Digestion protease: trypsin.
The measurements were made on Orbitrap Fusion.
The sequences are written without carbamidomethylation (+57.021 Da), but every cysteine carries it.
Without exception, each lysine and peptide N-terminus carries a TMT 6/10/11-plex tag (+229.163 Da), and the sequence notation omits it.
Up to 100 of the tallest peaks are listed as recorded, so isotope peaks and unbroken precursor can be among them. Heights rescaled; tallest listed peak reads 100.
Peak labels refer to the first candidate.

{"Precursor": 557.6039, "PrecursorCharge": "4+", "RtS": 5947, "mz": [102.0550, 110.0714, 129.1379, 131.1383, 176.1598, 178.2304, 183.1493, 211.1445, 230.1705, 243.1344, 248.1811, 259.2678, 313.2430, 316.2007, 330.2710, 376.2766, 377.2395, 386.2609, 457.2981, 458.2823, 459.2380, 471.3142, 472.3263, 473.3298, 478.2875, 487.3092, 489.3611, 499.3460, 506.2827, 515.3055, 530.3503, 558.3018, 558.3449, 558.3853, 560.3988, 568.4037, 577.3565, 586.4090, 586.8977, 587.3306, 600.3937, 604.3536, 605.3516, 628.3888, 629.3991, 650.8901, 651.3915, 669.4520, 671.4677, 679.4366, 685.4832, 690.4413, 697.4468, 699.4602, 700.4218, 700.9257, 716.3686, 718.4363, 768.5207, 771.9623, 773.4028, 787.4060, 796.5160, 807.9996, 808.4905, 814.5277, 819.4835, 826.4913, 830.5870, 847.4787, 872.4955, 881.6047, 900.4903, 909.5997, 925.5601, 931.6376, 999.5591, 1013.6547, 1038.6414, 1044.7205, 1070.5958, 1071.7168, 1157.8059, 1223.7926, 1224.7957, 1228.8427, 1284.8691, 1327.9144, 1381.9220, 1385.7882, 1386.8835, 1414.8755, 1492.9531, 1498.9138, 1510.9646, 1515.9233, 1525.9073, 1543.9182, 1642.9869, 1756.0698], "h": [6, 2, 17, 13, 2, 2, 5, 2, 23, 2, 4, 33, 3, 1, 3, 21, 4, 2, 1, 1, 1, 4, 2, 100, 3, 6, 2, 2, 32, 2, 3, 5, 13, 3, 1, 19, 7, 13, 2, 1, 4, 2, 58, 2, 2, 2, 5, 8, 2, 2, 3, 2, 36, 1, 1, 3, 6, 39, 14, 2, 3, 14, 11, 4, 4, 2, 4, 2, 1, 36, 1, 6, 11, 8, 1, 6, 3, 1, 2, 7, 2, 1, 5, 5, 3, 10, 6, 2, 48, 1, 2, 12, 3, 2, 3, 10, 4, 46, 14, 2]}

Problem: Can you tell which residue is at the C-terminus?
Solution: K, that is, lysine.

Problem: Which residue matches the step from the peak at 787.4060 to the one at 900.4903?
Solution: The match is leucine or isoleucine (L/I): gap 113.0843, residue mass 113.0841.

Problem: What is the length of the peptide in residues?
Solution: Peptide length = 14 residues.

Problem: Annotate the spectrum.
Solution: y1 +K = 376.2766, y2 +P = 473.3298, y3 +K = 830.5870, y4 +T = 931.6376, y5 +L = 1044.7205, y6 +I = 1157.8059, y7 +A = 1228.8427, y8 +V = 1327.9144, b2 +LD = 458.2823, b3 +E = 587.3306, b4 +E = 716.3686, b5 +A = 787.4060, b6 +L = 900.4903, b7 +V = 999.5591, b8 +A = 1070.5958, a6 = 872.4955, int(LTKP) = 669.4520, int(ILTK) = 685.4832, immonium E = 102.0550, tag ion = 230.1705, tag reporter = 129.1379, tag reporter = 131.1383

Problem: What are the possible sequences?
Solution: LDEEALVAILTKPK, probability 99%